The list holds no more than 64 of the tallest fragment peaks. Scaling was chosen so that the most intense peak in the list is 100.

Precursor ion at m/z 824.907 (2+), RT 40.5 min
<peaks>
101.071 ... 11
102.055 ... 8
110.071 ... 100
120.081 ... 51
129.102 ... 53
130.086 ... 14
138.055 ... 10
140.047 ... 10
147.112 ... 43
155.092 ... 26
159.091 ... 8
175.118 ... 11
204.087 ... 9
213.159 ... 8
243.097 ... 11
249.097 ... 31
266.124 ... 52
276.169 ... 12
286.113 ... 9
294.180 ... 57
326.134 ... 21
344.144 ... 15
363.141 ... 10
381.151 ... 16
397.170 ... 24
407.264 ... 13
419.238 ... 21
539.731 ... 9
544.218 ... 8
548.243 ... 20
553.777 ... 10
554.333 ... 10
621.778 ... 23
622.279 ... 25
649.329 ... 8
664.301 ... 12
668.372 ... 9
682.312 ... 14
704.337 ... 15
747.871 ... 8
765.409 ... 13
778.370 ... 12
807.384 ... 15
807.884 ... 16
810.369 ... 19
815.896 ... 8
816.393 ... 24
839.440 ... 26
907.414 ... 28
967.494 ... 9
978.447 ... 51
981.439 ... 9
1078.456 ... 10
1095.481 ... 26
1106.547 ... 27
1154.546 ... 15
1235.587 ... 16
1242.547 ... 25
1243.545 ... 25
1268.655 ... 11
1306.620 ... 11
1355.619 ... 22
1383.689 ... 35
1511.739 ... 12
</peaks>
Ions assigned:
147.112  y1 +K
294.180  y2 +F
407.264  y3 +I
554.333  y4 +F
668.372  y5 +N
839.440  y7 +GN
967.494  y8 +Q
1268.655  y11 +TSL
1383.689  y12 +D
1511.739  y13 +Q
266.124  b2 +HQ
381.151  b3 +D
682.312  b6 +TSL
810.369  b7 +Q
981.439  b9 +GN
1095.481  b10 +N
548.243  b10^2+
1242.547  b11 +F
621.778  b11^2+
1355.619  b12 +I
129.102  y1-18
130.086  y1-17
276.169  y2-18
747.871  y13-17^2+
249.097  b2-17
363.141  b3-18
664.301  b6-18
1078.456  b10-17
539.731  b10-17^2+
815.896  precursor-18^2+
816.393  precursor-17^2+
286.113  int GNN
101.071  immonium Q
110.071  immonium H
120.081  immonium F
622.279  b11^2+ iso1
1243.545  b11 iso1
Interpretation: HQDTSLQGNNFIFK
Conf.: very strong
Modified residues: none; Formula: C73H109N21O23; Intensity explained: 67%; Bonds covered: 10 of 13; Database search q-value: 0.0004

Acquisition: organism=Actinia fragacea. Digestion enzyme: trypsin. MS/MS acquired on Q Exactive HF.